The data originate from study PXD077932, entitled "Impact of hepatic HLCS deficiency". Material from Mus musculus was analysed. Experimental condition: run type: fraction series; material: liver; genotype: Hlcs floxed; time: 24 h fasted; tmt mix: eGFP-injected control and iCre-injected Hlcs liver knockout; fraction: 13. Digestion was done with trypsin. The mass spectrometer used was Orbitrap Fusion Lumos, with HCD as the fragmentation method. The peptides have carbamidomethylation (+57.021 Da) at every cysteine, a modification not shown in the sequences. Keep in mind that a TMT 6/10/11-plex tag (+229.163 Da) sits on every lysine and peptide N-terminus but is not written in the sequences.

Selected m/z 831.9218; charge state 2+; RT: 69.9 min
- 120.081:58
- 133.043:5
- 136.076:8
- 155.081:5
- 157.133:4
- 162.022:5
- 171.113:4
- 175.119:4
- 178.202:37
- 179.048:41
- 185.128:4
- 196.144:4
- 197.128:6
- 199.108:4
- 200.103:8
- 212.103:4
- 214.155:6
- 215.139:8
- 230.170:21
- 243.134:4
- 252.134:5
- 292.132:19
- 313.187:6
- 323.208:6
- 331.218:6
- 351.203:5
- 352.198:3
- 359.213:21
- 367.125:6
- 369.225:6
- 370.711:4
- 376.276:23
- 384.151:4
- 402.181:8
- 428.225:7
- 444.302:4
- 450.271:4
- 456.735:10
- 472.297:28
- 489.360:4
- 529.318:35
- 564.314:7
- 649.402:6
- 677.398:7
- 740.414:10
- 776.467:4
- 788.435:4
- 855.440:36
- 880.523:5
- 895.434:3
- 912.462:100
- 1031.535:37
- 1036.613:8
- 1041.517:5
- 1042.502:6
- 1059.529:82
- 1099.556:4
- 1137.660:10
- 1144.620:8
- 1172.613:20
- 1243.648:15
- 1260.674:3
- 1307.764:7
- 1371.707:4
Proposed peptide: EIGPNDGFLAQLC
Confidence in the match: secure
Modified residues: only the fixed ones | Molecular formula: C70[13C]4H116N17[15N]O23S | Precursor error: +0.3 ppm | Backbone bonds with an ion: 11 of 12 | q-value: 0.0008 | Observed mass: 1661.829 Da | Cleavage: one end was not made by the enzyme | Residues whose order the peaks leave open: P4-N5
Interpreted peaks: 912.46 b7, 1059.53 b8, 120.08 imm(F), 179.05 y1, 1031.54 a8, 855.44 b6, 529.32 b3, 472.30 b2, 359.21 b1, 230.17 tag ion, 1172.61 b9, 292.13 y2, 1243.65 b10, 740.41 b5, 200.10 int(AQ), 402.18 y3-H2O, 1144.62 a9, 313.19 int(LAQ), 1042.50 b8-NH3, 331.22 a1, 133.04 imm(C(cam)), 1041.52 b8-H2O, 155.08 int(GP), 1371.71 b11, 171.11 int(IG), 185.13 int(LA), 384.15 int(GPND), 212.10 int(PN), 157.13 int(LA-CO), 444.30 a2, 895.43 b7-NH3